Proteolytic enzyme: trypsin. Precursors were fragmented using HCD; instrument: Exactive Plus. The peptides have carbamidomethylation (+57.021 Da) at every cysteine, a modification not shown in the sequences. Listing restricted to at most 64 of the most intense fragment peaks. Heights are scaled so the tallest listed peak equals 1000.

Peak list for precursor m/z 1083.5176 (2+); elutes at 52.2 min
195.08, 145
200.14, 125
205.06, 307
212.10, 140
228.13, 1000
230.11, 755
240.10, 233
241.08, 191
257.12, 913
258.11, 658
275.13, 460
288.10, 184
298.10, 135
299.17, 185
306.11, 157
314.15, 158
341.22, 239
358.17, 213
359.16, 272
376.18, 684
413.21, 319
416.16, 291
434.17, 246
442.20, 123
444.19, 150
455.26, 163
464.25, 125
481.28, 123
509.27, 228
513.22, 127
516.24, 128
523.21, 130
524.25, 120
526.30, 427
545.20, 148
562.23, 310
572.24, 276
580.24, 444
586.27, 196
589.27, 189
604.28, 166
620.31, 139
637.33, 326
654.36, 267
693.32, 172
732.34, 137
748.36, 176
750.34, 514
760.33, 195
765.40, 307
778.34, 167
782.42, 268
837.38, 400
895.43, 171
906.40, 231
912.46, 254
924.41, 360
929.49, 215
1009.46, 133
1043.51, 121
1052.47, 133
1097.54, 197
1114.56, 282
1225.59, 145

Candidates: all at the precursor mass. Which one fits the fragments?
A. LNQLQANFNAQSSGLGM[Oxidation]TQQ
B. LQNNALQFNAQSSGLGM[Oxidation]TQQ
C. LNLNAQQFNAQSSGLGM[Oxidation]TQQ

C
The counts of b and y ions that match are 14 for A, 14 for B and 18 for C.

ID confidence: very high
Fragment ions: b(2) = 228.13, y(2)-18 = 257.12, internal TQ = 230.11, y(3) = 376.18, y(2)-17 = 258.11, y(7) = 750.34, y(2) = 275.13, y(5) = 580.24, b(5) = 526.30, y(8) = 837.38, y(9) = 924.41, b(6)-17 = 637.33, internal NLNA = 413.21, y(5)-18 = 562.23, internal GM[Oxidation] = 205.06, b(7)-17 = 765.40, b(10) = 1114.56, y(3)-17 = 359.16, b(7) = 782.42, b(6) = 654.36, b(8)-17 = 912.46, internal GM[Oxidation]TQ = 434.17, b(3) = 341.22, y(9)-18 = 906.40, b(5)-17 = 509.27, b(8) = 929.49, y(3)-18 = 358.17, b(10)-17 = 1097.54, internal LNA = 299.17, internal GM[Oxidation]T-18 = 288.10, y(6) = 693.32, b(4) = 455.26, internal NAQ = 314.15, internal GM[Oxidation]T = 306.11, b(11)-17 = 1225.59, internal TQ-18 = 212.10, y(7)-18 = 732.34, y(10) = 1052.47, y(4) = 523.21, y(5)-64 = 516.24, a(2) = 200.14, internal NAQQ = 442.20, b(9) = 1043.51